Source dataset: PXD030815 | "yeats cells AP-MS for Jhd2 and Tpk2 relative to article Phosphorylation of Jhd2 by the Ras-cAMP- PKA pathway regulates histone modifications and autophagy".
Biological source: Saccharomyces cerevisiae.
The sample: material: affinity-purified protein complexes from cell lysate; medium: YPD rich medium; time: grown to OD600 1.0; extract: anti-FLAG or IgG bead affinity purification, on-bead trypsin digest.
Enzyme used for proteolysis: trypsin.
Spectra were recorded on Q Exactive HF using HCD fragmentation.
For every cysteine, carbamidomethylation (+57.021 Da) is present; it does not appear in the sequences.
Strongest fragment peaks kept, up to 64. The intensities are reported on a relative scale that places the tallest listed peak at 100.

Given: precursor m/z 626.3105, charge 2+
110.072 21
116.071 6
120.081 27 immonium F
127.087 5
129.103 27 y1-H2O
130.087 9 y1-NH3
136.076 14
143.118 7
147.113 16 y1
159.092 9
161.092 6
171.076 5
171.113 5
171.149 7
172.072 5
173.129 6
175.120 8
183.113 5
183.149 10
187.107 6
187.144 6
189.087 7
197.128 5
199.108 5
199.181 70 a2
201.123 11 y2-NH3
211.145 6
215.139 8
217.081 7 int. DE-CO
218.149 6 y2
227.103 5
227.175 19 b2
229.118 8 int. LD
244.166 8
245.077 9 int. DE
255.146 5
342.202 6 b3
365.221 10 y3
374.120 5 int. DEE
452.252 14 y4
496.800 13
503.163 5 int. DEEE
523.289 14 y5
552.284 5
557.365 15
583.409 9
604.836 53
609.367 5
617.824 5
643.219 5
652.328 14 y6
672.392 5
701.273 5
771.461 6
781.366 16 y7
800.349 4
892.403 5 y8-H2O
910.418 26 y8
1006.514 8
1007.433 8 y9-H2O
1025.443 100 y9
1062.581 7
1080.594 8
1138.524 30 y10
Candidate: ILDEEEASFAK, very strong
Mods: none | Formula: C55H86N12O21 | Precursor error: +2.7 ppm | Share of listed intensity explained: 58% | Backbone bonds with an ion: 10 of 10 | Protein: Alanine--tRNA ligase, mitochondrial (ALA1, P40825) | Residues: 404-414